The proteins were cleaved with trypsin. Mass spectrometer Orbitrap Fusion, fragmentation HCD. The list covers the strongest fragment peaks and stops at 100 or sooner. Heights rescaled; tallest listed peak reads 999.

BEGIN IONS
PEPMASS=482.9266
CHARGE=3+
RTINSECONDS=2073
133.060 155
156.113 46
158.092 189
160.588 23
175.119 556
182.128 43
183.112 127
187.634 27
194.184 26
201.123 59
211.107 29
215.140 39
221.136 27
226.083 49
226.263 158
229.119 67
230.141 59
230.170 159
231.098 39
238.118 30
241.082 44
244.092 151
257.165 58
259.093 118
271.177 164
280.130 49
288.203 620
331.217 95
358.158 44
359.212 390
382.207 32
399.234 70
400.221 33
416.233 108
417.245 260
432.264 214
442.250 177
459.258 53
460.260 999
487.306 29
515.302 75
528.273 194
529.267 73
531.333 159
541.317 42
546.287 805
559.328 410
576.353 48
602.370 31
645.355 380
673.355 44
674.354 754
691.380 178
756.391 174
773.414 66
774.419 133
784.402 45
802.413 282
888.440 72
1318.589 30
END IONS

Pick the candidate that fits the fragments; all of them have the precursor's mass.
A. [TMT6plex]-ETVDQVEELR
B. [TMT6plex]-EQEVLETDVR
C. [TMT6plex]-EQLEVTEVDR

Answer: A
b and y ions that find a matching peak: 12 for A, 3 for B and 2 for C.

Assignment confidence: secure, 99%
Labelled peaks: 158.09 = y1-NH3+, 175.12 = y1+, 183.11 = internal-TV-H2O, 201.12 = internal-TV, 211.11 = internal-VE-H2O, 229.12 = internal-VE, 230.17 = intact tag, 231.10 = internal-EE-CO, 241.08 = internal-EE-H2O, 244.09 = internal-DQ, 259.09 = internal-EE, 271.18 = y2-NH3+, 288.20 = y2+, 331.22 = a1+, 358.16 = internal-VEE, 359.21 = b1+, 399.23 = y3-H2O+, 400.22 = y3-NH3+, 417.25 = y3+, 432.26 = a2+, 442.25 = b2-H2O+, 460.26 = b2+, 528.27 = y4-H2O+, 531.33 = a3+, 541.32 = b3-H2O+, 546.29 = y4+, 559.33 = b3+, 645.36 = y5+, 674.35 = b4+, 756.39 = y6-NH3+, 773.41 = y6+, 774.42 = a5+, 784.40 = b5-H2O+, 802.41 = b5+, 888.44 = y7+